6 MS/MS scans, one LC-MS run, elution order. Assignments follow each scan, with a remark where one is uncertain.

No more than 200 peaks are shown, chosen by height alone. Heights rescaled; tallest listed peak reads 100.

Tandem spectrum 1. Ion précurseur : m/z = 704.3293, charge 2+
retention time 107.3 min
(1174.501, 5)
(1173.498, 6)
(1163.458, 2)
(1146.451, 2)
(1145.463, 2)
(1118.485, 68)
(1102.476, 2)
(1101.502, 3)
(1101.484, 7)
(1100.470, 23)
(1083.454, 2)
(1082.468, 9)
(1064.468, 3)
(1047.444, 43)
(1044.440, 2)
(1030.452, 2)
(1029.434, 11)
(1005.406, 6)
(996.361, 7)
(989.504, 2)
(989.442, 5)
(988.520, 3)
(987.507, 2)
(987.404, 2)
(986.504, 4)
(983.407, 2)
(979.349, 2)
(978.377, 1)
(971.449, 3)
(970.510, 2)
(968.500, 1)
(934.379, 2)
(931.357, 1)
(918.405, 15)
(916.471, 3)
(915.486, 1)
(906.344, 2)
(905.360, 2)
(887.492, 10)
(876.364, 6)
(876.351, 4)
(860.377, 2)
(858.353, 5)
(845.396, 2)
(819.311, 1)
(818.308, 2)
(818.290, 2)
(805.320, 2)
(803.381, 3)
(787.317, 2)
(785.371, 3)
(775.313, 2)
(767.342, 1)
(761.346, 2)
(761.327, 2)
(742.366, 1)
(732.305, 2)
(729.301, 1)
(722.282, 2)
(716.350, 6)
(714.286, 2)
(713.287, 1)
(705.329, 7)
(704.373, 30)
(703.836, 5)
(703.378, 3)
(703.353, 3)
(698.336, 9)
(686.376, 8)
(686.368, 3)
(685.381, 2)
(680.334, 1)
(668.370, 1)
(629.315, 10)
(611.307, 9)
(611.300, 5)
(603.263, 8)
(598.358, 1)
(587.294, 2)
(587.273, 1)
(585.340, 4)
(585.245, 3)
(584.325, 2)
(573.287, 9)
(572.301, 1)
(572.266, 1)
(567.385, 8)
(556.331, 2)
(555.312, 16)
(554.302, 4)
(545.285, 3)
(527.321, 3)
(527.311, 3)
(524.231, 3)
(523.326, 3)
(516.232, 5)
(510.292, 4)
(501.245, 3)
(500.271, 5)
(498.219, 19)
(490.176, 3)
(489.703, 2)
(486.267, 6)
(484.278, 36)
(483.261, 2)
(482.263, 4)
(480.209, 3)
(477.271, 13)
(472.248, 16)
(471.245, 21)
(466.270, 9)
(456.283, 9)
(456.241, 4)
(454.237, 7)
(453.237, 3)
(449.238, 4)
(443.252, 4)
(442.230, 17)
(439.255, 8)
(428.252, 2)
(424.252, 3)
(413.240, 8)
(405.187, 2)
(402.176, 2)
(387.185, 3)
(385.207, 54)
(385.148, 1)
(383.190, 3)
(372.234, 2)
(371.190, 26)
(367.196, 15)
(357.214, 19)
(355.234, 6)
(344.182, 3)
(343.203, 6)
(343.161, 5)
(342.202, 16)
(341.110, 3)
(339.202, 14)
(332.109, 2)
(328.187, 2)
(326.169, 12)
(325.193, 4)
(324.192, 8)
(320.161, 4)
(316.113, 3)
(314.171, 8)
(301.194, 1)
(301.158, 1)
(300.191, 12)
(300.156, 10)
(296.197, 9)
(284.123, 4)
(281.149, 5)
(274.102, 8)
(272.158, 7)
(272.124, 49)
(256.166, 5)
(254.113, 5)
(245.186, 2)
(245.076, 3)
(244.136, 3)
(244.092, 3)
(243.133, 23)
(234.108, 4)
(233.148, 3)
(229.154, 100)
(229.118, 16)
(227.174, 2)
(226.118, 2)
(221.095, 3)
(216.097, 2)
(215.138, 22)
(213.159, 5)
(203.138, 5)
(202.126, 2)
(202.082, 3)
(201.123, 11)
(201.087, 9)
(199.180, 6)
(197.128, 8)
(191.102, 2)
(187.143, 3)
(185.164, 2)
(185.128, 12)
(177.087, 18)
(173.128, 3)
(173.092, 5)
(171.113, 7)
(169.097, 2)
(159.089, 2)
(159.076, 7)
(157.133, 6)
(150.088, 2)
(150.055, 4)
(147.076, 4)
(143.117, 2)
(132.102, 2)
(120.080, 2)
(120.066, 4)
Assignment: ELTGDLSSDEALAS (confident)
Mods: none
Theoretical neutral mass: 1406.6413 Da
Precursor mass error: +2.0 ppm
Explained intensity: 30%
Peptide ends: one end was not made by the enzyme
Order not fixed by the main ion series: E1-L2, G4-D5, A13-S14
Marked peaks: 159.076: y2-H2O; 177.087: y2; 215.138: a2; 243.133: b2; 244.136: b2 isotope; 256.166: internal-ALA; 272.158: y3-H2O; 274.102: internal-TGD; 314.171: internal-EAL; 316.113: internal-DEA; 326.169: b3-H2O; 332.109: internal-SDE; 344.182: b3; 383.190: b4-H2O; 385.207: internal-EALA; 387.185: internal-LTGD; 498.219: b5-H2O; 516.232: b5; 587.273: y6-H2O; 611.300: b6-H2O; 629.315: b6; 698.336: b7-H2O; 716.350: b7; 761.327: y8-H2O; 785.371: b8-H2O; 803.381: b8; 918.405: b9; 989.442: y10-H2O; 1029.434: b10-H2O; 1047.444: b10; 1064.468: y11; 1100.470: b11-H2O; 1118.485: b11

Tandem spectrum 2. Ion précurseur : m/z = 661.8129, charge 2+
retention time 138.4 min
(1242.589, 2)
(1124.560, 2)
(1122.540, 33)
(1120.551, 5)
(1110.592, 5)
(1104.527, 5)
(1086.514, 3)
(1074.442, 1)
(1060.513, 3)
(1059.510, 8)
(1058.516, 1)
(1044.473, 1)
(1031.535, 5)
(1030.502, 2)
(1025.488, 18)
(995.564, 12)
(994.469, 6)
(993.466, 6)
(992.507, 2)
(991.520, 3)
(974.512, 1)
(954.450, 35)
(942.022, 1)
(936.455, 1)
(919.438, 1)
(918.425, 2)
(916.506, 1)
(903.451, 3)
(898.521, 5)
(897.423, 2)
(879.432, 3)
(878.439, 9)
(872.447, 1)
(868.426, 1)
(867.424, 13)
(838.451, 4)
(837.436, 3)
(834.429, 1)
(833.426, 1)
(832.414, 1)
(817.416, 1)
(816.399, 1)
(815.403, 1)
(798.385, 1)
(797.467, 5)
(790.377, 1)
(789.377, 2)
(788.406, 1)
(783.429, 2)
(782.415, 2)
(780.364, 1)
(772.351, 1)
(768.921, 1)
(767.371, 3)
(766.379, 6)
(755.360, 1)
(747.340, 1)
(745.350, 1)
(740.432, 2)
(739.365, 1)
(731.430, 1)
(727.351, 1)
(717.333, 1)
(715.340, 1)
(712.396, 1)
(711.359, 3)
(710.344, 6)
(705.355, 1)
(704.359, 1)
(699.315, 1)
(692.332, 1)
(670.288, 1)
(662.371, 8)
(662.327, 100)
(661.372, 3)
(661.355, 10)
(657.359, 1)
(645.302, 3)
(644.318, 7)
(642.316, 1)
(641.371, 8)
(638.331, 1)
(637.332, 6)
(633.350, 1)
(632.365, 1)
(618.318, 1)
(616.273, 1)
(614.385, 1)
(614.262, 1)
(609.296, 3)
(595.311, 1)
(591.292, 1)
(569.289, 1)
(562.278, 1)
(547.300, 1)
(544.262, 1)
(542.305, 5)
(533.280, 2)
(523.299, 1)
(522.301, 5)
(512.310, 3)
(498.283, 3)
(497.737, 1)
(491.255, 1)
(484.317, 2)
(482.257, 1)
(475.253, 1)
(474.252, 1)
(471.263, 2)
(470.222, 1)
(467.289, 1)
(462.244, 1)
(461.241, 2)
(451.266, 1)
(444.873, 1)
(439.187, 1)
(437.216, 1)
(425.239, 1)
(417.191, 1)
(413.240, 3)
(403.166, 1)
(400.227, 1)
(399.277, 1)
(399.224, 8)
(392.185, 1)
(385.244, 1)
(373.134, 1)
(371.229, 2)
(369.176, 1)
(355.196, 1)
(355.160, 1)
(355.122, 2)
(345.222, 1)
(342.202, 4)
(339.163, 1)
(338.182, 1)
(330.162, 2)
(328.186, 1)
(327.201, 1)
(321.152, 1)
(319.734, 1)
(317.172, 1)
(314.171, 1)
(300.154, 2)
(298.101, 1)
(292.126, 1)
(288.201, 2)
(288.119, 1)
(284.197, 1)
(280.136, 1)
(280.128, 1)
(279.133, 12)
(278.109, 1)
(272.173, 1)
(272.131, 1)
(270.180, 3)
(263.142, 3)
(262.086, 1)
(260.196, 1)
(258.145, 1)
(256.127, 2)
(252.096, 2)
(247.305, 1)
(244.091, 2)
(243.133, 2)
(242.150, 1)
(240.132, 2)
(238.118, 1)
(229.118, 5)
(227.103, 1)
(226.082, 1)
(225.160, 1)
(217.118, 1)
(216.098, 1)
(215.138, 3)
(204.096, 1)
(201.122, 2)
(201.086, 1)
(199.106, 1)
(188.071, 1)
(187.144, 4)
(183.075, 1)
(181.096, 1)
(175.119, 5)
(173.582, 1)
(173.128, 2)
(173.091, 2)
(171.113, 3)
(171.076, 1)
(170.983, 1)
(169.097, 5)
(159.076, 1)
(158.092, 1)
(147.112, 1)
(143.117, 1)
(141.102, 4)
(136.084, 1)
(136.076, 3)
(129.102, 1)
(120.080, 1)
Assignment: EAPASTEDAYLR (confident)
Mods: none
Theoretical neutral mass: 1321.6150 Da
Precursor mass error: -2.8 ppm
Explained intensity: 25%
Peptide ends: one end was not made by the enzyme
Order not fixed by the main ion series: E1-A2
Marked peaks: 136.076: Y immonium; 158.092: y1-NH3; 173.091: a2; 175.119: y1; 183.075: b2-H2O; 201.086: b2; 238.118: internal-PAS-H2O; 240.132: internal-APA; 256.127: internal-PAS; 280.128: b3-H2O; 288.201: y2; 369.176: b4; 451.266: y3; 522.301: y4; 637.332: y5; 638.331: y5 isotope; 766.379: y6; 867.424: y7; 868.426: y7 isotope; 936.455: y8-H2O; 954.450: y8; 1025.488: y9; 1104.527: y10-H2O; 1122.540: y10

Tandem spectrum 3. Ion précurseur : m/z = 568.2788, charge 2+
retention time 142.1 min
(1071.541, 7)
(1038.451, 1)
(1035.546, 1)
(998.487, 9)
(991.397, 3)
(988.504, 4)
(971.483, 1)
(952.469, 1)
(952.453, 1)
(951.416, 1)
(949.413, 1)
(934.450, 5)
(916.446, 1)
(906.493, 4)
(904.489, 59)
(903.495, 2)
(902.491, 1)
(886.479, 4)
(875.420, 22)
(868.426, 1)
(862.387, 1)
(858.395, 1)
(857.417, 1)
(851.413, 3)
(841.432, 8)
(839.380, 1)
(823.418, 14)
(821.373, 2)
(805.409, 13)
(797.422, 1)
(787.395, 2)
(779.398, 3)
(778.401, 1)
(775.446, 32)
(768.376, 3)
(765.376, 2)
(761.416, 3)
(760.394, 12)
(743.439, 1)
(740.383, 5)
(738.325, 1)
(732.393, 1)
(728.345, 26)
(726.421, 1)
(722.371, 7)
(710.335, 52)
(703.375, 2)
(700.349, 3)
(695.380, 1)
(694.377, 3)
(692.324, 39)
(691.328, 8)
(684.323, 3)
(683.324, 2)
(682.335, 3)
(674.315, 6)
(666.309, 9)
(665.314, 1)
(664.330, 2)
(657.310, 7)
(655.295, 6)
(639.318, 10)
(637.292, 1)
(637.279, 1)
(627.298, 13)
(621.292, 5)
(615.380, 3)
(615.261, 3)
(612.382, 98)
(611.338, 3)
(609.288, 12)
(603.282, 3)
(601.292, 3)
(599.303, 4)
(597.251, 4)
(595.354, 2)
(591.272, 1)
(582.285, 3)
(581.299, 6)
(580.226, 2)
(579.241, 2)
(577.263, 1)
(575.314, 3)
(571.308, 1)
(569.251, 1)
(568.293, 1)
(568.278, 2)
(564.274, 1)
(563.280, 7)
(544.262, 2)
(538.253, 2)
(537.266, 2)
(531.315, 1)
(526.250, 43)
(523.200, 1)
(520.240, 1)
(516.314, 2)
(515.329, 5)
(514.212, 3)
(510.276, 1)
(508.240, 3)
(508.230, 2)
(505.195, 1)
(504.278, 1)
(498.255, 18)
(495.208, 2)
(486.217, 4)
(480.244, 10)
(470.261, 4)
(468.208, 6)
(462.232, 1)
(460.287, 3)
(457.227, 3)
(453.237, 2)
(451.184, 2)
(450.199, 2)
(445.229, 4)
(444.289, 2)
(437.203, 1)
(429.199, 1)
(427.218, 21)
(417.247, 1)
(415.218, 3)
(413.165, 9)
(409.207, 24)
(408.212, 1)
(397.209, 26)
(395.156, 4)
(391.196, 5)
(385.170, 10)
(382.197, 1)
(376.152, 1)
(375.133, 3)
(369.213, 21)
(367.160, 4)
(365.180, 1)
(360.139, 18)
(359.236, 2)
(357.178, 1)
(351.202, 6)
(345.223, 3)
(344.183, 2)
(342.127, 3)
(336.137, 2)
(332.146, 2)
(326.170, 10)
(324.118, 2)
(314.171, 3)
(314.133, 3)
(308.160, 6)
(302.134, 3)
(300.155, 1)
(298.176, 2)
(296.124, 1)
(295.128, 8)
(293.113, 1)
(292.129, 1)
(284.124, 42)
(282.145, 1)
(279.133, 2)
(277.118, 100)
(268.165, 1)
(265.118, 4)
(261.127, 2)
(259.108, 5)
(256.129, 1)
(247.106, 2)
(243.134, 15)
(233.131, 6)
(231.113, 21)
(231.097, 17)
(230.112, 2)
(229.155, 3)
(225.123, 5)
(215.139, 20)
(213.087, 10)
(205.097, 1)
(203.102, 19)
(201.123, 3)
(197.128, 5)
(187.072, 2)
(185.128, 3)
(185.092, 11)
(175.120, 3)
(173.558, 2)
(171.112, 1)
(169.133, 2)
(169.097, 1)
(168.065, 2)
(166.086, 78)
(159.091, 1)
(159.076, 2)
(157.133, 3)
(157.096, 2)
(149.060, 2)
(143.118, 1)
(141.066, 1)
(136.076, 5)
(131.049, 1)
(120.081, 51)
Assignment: M[Oxidation]LDGQDTALR (possible)
Marked peaks: 175.120: y1; 197.128: b2-CH4SO; 233.131: a2; 261.127: b2; 359.236: y3; 376.152: b3; 460.287: y4; 575.314: y5; 703.375: y6; 760.394: y7; 857.417: y8-H2O; 858.395: y8-NH3; 875.420: y8; 971.483: y9-NH3; 988.504: y9

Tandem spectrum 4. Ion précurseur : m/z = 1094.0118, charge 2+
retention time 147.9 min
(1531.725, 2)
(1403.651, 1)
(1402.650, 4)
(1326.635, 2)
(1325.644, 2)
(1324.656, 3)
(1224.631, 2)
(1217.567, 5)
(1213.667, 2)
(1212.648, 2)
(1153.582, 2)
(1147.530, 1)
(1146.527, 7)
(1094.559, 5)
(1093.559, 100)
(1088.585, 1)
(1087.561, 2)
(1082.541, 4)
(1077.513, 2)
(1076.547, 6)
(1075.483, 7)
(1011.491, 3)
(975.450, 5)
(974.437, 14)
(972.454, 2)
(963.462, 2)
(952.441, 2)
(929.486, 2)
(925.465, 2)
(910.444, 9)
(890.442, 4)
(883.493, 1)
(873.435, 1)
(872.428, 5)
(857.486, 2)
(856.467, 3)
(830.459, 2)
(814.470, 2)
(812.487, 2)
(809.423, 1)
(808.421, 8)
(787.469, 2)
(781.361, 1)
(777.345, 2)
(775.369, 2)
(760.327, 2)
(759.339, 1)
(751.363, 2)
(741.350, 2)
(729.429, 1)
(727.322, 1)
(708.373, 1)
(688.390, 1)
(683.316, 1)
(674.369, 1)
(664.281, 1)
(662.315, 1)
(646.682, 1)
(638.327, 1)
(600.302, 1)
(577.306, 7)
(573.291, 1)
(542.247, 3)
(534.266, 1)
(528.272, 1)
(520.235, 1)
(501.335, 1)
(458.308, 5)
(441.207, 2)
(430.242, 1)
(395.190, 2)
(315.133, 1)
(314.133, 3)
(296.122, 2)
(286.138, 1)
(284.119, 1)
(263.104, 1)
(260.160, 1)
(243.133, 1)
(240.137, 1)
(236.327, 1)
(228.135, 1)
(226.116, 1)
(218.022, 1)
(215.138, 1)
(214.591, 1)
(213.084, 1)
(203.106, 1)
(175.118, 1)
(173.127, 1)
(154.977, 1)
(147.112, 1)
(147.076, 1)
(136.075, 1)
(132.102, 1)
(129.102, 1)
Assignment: ELPDTVENAAATPGQDM[Oxidation]PWK isolated at M+1 (probable)
Mods: oxidation on M17
Theoretical neutral mass: 2184.9997 Da
Explained intensity: 22%
Order not fixed by the main ion series: E1-L2, P3-E7, N8-A9, P13-M17, P18-W19
Marked peaks: 129.102: y1-H2O; 147.112: y1; 215.138: a2; 243.133: b2; 296.122: internal-PDT-H2O; 314.133: internal-PDT; 315.133: internal-PDT isotope; 430.242: y3; 542.247: internal-PDTVE; 910.444: y8-CH4SO; 952.441: b9-NH3; 972.454: y18++; 974.437: y8; 1011.491: y9-CH4SO; 1075.483: y9; 1146.527: y10; 1147.530: y10 isotope; 1217.567: y11; 1402.650: y13; 1403.651: y13 isotope

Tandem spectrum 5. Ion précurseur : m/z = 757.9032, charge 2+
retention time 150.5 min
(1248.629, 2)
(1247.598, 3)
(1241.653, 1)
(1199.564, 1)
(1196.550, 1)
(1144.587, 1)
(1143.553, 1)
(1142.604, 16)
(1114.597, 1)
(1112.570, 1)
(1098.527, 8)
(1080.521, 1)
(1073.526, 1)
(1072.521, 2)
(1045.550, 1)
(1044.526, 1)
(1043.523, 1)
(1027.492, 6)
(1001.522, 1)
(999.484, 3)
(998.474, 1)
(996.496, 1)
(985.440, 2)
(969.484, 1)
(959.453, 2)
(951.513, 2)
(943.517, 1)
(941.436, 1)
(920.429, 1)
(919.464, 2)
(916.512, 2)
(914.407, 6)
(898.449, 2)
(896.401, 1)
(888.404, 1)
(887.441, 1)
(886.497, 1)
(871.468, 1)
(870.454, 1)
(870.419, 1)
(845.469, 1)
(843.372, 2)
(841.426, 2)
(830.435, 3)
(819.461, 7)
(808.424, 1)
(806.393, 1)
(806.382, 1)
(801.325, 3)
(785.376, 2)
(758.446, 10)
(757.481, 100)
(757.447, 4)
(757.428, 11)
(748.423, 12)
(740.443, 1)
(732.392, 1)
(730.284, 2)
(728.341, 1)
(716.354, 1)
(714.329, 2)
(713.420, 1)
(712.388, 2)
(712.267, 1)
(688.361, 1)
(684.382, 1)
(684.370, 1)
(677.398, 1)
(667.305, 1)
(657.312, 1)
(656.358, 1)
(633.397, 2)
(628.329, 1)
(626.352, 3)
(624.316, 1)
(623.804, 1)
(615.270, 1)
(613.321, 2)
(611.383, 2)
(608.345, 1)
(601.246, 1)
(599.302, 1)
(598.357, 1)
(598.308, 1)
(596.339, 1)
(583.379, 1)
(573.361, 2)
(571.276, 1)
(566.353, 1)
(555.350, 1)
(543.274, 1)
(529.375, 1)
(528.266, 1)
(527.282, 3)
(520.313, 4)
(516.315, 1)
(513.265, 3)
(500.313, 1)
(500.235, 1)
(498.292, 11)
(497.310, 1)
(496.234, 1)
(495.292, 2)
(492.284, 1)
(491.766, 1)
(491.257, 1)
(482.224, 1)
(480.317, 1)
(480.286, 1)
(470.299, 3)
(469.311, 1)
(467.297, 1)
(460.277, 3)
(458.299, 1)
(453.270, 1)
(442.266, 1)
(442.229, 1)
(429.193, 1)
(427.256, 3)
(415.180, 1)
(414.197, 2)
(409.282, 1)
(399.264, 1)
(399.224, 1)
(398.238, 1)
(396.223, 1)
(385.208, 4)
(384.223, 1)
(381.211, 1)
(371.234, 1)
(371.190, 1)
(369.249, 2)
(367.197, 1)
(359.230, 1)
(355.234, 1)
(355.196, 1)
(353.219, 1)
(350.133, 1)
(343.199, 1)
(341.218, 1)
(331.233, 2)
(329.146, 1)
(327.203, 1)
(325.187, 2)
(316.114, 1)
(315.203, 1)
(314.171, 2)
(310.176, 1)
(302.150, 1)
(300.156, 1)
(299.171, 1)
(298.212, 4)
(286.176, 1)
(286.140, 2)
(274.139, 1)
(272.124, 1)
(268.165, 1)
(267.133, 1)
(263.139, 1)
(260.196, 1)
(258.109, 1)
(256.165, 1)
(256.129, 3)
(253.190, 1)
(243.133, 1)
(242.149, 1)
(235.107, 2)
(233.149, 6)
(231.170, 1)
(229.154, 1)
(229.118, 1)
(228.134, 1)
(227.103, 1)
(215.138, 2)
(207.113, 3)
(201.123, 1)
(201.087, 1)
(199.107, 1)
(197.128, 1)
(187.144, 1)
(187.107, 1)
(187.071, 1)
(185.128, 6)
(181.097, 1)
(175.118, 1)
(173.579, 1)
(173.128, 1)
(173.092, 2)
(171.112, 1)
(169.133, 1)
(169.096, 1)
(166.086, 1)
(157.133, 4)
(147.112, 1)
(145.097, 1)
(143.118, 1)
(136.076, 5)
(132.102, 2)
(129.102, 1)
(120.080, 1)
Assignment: TATVPEAITDAGGALK (confident)
Mods: none
Theoretical neutral mass: 1513.7988 Da
Precursor mass error: -4.6 ppm
Explained intensity: 9%
Peptide ends: one end was not made by the enzyme
Order not fixed by the main ion series: T1-A2, T9-D10, A11-G13
Marked peaks: 129.102: y1-H2O; 145.097: a2; 147.112: y1; 173.092: b2; 256.129: b3-H2O; 260.196: y2; 274.139: b3; 331.233: y3; 355.196: b4-H2O; 516.315: y6; 599.302: b6; 732.392: y8; 845.469: y9; 916.512: y10; 1045.550: y11; 1142.604: y12

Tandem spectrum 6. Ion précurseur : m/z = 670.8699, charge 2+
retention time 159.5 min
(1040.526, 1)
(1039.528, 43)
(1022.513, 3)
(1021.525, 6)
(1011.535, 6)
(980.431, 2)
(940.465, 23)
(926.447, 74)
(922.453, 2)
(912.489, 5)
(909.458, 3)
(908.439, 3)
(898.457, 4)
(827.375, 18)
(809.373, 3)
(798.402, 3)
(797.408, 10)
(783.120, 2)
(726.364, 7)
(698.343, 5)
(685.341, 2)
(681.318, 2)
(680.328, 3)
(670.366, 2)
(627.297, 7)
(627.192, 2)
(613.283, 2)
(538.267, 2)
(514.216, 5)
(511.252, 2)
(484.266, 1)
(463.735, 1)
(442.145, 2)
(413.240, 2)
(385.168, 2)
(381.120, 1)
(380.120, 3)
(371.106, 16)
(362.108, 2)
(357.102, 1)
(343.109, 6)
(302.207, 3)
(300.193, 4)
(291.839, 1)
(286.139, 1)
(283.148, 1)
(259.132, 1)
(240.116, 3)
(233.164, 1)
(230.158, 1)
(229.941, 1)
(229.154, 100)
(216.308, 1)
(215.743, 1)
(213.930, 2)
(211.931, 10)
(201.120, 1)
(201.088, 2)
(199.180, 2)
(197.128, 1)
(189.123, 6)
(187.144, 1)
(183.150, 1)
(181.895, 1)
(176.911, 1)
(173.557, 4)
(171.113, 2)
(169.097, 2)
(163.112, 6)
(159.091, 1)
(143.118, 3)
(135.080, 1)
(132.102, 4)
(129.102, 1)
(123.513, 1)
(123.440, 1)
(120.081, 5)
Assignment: VPGTEELAELIGL (confident)
Mods: none
Theoretical neutral mass: 1339.7235 Da
Precursor mass error: +1.3 ppm
Explained intensity: 40%
Peptide ends: one end was not made by the enzyme
Order not fixed by the main ion series: V1-P2, G3-E6
Marked peaks: 132.102: y1; 171.113: y2-H2O; 189.123: y2; 197.128: b2; 302.207: y3; 413.240: internal-ELIG; 514.216: internal-PGTEE; 613.283: b6; 627.297: internal-PGTEEL; 726.364: b7; 797.408: b8; 898.457: a9; 908.439: b9-H2O; 926.447: b9; 1011.535: a10; 1021.525: b10-H2O; 1039.528: b10; 1040.526: b10 isotope

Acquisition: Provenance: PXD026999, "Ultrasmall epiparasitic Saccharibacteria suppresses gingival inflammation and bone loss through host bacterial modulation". Source organism: Schaalia odontolytica. Experimental condition: material: cell wall; medium: brain heart infusion (BHI) broth; time: 24 h growth; extract: mutanolysin-released cell wall proteins. Digest: trypsin. Note that the instrument was Orbitrap Fusion.